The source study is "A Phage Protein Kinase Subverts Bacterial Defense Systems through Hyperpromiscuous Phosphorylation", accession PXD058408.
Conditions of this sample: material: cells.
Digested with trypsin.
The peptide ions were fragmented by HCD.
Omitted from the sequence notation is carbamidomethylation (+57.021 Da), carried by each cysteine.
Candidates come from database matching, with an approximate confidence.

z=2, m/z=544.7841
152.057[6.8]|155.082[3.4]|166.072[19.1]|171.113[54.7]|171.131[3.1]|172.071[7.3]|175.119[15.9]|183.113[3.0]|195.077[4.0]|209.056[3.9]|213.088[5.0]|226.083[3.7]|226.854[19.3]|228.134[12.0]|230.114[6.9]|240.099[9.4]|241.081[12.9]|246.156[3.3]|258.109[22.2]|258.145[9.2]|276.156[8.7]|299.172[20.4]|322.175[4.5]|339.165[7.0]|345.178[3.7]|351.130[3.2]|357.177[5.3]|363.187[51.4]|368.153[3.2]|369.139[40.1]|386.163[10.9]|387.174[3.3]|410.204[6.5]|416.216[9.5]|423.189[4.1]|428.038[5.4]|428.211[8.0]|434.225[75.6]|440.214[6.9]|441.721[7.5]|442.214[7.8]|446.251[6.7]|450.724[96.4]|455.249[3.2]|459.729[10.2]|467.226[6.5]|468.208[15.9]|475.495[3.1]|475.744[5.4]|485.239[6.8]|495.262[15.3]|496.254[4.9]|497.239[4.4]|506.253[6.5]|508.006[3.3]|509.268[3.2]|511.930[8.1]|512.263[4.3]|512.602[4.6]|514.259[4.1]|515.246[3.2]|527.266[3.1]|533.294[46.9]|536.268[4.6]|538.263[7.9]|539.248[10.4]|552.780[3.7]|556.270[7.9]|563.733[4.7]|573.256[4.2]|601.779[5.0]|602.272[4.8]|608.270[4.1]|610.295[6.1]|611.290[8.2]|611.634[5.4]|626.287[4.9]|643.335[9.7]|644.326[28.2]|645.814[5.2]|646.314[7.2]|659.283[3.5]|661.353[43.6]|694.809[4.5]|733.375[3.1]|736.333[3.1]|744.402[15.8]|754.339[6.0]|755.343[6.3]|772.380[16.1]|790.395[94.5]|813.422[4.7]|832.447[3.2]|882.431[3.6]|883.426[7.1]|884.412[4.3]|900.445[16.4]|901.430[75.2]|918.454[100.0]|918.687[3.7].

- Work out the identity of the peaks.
  b2 at 171.113, VQ internal at 228.134, QE-CO internal at 230.114, QE-H2O internal at 240.099, QE internal at 258.109, y2-H2O at 258.145, y2 at 276.156, b3 at 299.172, y6-H2O^2 at 322.175, VQE-H2O internal at 339.165, y3-H2O at 345.178, VQE internal at 357.177, y3 at 363.187, b4-H2O at 410.204, y4-H2O at 416.216, b4 at 428.211, y4 at 434.225, y8-H2O^2 at 450.724, y8^2 at 459.729, VQEQ internal at 485.239, y9^2 at 509.268, y5 at 533.294, prec-NH3^2 at 536.268, b5-H2O at 538.263, b5-NH3 at 539.248, b5 at 556.270, y6-H2O at 643.335, y6-NH3 at 644.326, y6 at 661.353, y7-H2O at 772.380, y7 at 790.395, y8-H2O at 900.445, y8-NH3 at 901.430, y8 at 918.454

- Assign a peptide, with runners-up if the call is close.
  AVQEQVASEK, probability 0.99

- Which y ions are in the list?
  y2, y3, y4, y5, y6, y7, y8 and y9.